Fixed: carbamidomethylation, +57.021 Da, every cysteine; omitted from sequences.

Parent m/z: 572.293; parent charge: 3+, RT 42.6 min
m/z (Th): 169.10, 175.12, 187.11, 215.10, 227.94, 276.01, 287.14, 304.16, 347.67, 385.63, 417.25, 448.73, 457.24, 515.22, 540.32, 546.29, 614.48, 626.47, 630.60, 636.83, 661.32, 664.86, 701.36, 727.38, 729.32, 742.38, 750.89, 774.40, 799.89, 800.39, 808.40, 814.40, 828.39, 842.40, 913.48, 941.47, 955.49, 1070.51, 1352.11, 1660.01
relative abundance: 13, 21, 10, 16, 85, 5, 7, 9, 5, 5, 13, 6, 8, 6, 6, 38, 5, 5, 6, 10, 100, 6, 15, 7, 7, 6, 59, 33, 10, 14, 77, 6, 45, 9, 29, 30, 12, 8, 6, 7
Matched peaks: 175.12 is y1 +R, 304.16 is y2 +Q[+0.9840], 417.25 is y3 +L, 546.29 is y4 +E, 661.32 is y5 +D, 774.40 is y6 +I, 636.83 is y10++, 701.36 is y11++ +E, 750.89 is y12++ +V, 808.40 is y13++ +D, 215.10 is b2 +VD, 828.39 is b7, 941.47 is b8 +L, 287.14 is y2-NH3, 742.38 is y12-NH3++, 799.89 is y13-NH3++, 187.11 is a2, 800.39 is a7, 913.48 is a8, 515.22 is ERDN internal
What it could be:
1. VDVERDNLIDELQ[+0.9840]R, probability 99%
Chemical formula: C71H119N21O28; Calculated monoisotopic mass: 1713.8533 Da; Explained intensity: 72%; Order not shown by the fragments: R5-N7

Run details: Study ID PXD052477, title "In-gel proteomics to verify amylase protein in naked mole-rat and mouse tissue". The study's record names Mus musculus and Heterocephalus glaber. Recorded for this sample: extract: in-gel tryptic digest. enzyme=trypsin. The measurements used Orbitrap Exploris 480 as the mass spectrometer and HCD for fragmentation.